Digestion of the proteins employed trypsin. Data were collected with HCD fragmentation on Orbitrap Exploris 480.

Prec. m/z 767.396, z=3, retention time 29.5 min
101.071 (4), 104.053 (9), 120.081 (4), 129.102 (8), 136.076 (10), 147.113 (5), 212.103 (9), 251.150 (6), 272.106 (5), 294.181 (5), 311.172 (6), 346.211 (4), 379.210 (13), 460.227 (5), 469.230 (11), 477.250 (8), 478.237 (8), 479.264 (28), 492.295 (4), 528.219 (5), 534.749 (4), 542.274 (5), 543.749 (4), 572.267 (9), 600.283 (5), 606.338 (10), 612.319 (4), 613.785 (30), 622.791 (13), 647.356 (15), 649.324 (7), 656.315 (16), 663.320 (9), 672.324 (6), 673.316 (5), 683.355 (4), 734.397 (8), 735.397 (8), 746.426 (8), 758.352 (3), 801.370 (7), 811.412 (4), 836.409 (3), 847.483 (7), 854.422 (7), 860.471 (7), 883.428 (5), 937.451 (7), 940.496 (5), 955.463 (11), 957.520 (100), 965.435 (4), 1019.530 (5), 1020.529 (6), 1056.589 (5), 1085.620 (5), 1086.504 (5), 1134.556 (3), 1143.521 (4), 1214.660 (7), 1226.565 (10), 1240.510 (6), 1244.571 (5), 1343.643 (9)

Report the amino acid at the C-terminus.
Lysine, K.

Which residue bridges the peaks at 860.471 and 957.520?
The gap equals 97.049 and corresponds to proline (P), which has a residue mass of 97.053.

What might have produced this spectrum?
KHGAFDPTTMGTVPNVGLMAQK
Estimated confidence: 0.90

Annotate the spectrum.
immonium Q 101.07, immonium M 104.05, immonium F 120.08, y1-H2O 129.10, y1 147.11, int PN 212.10, int VPN 311.17, y3 346.21, y4-NH3 460.23, b9-H2O++ 469.23, y4 477.25, b9++ 478.24, y9++ 479.26, b10-H2O++ 534.75, b11++ 572.27, int PNVGLM 612.32, b12-H2O++ 613.79, b12++ 622.79, y6 647.36, b6 656.32, b13-H2O++ 663.32, b13++ 672.32, y7 746.43, b8-H2O 836.41, b8 854.42, y8 860.47, b9-H2O 937.45, y9-NH3 940.50, b9 955.46, y9 957.52, y10 1056.59, b10 1086.50, b11 1143.52, y12 1214.66, b12-H2O 1226.57, b12 1244.57, b13 1343.64

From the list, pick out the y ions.
y1, y3, y4, y6, y7, y8, y9, y10 and y12.

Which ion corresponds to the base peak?
At m/z 957.520 the ion is y9, which denotes the last 9 residues (PNVGLMAQK), charge 1+.